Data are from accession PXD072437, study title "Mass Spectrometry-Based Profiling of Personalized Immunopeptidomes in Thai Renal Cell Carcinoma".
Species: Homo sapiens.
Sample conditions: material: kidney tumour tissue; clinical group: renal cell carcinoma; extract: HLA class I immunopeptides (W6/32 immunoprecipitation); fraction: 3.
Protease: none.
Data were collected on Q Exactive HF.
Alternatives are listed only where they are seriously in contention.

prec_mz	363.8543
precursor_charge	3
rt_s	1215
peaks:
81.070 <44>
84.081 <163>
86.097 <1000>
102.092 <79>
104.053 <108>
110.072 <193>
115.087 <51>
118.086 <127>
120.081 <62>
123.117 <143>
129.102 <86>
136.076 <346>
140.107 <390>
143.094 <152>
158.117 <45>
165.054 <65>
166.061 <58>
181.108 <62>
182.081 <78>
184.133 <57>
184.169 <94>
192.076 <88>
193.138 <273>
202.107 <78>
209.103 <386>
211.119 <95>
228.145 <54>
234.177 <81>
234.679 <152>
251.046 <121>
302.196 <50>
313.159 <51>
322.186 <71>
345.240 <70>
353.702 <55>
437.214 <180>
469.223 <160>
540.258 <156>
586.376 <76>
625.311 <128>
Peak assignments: immonium L/I (86.097), immonium M (104.053), immonium H (110.072), immonium Y (136.076), a2 (181.108), y1 (182.081), b2 (209.103), internal AR (228.145), b3 (322.186), b4 (437.214), y3 (469.223), y4 (540.258)
Top candidate: AHLDLARMY 99%
Chemical formula: C48H76N14O13S | Theoretical neutral mass: 1088.5437 Da | Bond coverage: 6 of 8 | Observed mass: 1088.541 Da | Residues whose order the peaks leave open: A1-H2, R7-M8